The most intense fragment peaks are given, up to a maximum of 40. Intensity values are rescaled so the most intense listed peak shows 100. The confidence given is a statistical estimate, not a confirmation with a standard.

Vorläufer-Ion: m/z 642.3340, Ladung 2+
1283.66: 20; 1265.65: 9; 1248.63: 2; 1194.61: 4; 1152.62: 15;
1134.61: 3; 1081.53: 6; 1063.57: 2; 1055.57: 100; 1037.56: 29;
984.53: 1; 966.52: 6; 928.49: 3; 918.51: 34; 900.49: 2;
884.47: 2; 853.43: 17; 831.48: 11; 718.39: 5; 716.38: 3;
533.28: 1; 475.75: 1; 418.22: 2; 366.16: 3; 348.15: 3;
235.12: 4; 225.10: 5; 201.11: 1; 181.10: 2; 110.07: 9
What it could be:
* MPHSIMRIDIA: 99%
Mods: none; Elemental formula: C55H94N16O15S2; Theoretical neutral mass: 1282.6526 Da; Share of listed intensity explained: 83%; Backbone bonds with an ion: 7 of 10; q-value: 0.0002; Protein's organism: Homo sapiens; Measured neutral mass: 1282.653 Da
Peak annotations:
y9 1055.57
y8 918.51
y9-18 1037.56
precursor 1283.66
y10 1152.62
y7 831.48
Imm-H 110.07
b9 1081.53
y6 718.39
internal HS 225.10
internal PH 235.12
b10 1194.61
b3 366.16
y10-18 1134.61
b3-18 348.15
y8-18 900.49
a2 201.11

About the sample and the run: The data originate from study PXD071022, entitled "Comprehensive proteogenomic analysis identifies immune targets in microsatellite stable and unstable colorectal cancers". The sample derives from Homo sapiens. The sample: material: primary tumor tissue (large intestine); clinical group: mucinous adenocarcinoma; extract: HLA class I peptides (W6/32 immunoprecipitation). The peptides under study were measured in the absence of a protease digestion step. Mass spectrometer used: Orbitrap Ascend.